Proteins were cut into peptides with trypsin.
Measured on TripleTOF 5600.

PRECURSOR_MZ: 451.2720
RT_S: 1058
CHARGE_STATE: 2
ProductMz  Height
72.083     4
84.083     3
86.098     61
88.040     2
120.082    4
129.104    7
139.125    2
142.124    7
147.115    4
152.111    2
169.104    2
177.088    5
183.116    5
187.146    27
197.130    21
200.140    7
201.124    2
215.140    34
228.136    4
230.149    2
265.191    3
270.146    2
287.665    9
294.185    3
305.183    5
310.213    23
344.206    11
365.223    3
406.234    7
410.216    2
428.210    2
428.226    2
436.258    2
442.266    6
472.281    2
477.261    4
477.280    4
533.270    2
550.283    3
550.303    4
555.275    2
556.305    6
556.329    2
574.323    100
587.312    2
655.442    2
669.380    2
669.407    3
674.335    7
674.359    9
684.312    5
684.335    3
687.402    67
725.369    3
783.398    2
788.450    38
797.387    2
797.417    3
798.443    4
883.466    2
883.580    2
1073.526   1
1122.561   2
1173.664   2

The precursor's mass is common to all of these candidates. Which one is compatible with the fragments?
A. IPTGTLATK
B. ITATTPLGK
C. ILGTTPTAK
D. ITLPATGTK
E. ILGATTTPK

Answer: D
Count of matched b and y ions: 2 for A, 5 for B, 2 for C, 10 for D and 2 for E.

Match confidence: 99%
Fragment annotation:
147.115 → y1
305.183 → y3
406.234 → y4
477.261 → y5
574.323 → y6
287.665 → y6^2+
687.402 → y7
344.206 → y7^2+
788.450 → y8
215.140 → b2
129.104 → y1-18
230.149 → y2-18
556.305 → y6-18
669.380 → y7-18
197.130 → b2-18
310.213 → b3-18
187.146 → a2
442.266 → prec-18^2+
270.146 → internal-PAT
86.098 → Imm-L/I